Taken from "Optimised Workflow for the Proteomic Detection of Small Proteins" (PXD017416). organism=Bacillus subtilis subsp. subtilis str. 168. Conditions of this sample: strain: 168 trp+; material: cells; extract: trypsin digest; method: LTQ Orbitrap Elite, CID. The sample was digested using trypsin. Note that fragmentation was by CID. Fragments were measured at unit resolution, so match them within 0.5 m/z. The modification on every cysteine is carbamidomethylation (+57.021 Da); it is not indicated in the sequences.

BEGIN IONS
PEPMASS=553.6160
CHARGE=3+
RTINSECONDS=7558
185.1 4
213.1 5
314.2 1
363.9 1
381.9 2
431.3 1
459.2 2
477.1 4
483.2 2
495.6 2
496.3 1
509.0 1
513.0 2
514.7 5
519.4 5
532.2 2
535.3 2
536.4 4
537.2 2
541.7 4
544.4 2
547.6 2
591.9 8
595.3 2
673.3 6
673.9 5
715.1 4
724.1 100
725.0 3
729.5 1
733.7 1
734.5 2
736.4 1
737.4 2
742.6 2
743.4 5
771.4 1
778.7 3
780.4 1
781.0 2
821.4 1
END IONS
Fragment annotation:
536.4: y4
381.9: y6++
591.9: y10++
673.3: y11++
743.4: b13-H2O++
185.1: a2
724.1: y12++ or b12++
ID: VITYGTFDLLHWGH
Estimated confidence: high
Modified residues: none
Elemental formula: C80H111N19O20
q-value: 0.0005
Protein: Glycerol-3-phosphate cytidylyltransferase (tagD, P27623)
Protein's organism: Bacillus subtilis
Termini: one end was not made by the enzyme